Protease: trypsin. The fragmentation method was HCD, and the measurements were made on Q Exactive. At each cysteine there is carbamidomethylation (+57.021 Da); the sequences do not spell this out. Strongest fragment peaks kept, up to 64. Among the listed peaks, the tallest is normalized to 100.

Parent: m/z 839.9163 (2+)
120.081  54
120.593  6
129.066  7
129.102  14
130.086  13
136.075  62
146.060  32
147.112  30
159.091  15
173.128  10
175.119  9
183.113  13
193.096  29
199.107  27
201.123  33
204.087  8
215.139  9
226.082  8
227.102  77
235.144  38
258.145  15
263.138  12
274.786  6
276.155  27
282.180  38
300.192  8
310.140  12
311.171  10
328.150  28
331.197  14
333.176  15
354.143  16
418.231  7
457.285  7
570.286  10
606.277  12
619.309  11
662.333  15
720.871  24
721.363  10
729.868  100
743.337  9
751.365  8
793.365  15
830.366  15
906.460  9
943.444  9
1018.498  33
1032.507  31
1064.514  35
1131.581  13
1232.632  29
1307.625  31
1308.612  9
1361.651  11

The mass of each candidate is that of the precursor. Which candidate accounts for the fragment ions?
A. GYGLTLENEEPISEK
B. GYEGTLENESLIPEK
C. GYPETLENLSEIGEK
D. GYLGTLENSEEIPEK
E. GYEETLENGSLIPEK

C, i.e. GYPETLENLSEIGEK.

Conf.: 99%
Annotated peaks: y1-H2O = 129.10 | y1-NH3 = 130.09 | imm. Y = 136.08 | y1 = 147.11 | a2 = 193.10 | y2-H2O = 258.15 | y2 = 276.16 | int PET-H2O = 310.14 | int PET = 328.15 | y3 = 333.18 | y6 = 662.33 | y13-H2O^2+ = 720.87 | y13-NH3^2+ = 721.36 | y13^2+ = 729.87 | y9 = 1018.50 | y10 = 1131.58 | y11 = 1232.63